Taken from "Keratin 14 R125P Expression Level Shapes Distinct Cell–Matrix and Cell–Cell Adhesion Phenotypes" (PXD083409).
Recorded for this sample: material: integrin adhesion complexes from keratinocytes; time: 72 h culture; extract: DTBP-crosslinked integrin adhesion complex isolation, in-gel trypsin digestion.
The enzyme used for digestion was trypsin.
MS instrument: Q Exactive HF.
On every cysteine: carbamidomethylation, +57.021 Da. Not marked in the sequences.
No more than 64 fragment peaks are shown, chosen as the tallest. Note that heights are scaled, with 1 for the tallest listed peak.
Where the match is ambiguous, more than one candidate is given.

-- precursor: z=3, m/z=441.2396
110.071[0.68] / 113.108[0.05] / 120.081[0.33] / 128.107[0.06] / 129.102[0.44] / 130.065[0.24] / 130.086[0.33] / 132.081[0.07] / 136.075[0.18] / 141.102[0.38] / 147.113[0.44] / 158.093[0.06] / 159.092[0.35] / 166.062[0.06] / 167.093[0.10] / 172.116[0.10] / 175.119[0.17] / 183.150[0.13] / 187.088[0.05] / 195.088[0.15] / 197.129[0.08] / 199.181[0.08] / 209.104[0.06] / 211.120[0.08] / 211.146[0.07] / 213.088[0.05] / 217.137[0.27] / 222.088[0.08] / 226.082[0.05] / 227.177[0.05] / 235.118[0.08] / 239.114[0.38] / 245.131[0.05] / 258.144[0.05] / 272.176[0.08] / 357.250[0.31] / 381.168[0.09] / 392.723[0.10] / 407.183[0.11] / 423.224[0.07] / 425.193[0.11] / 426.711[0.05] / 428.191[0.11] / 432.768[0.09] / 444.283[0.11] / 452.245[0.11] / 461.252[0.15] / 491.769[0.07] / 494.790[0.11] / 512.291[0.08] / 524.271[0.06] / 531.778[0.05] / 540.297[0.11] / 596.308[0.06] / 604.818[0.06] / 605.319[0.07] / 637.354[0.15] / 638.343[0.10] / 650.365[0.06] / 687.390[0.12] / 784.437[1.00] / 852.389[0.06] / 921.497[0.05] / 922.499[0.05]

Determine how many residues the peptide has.
It contains 11 residues.

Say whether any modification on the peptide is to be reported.
The answer is no.

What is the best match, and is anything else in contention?
IWTHPGWSPLK 0.99

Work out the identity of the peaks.
110.07: immonium H, 129.10: y1-H2O, 130.09: y1-NH3, 147.11: y1, 159.09: immonium W, 183.15: PL-CO internal, 211.12: TH-CO internal, 211.15: PL internal, 235.12: HP internal, 239.11: TH internal, 272.18: a2, 357.25: y3, 392.72: y7²⁺, 407.18: WTH-H2O internal, 425.19: WTH internal, 428.19: PGWS internal, 444.28: y4, 452.25: y8-H2O²⁺, 461.25: y8²⁺, 596.31: y10-NH3²⁺, 604.82: y10²⁺, 605.32: y10²⁺ M+1, 687.39: y6, 784.44: y7, 921.50: y8, 922.50: y8 M+1

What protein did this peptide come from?
U4/U6 small nuclear ribonucleoprotein Prp4 (PRPF4, O43172), residues 476 to 486.

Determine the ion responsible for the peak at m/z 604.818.
m/z 604.818 represents y10²⁺, namely the last 10 residues (WTHPGWSPLK), charge 2+.

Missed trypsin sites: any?
Zero.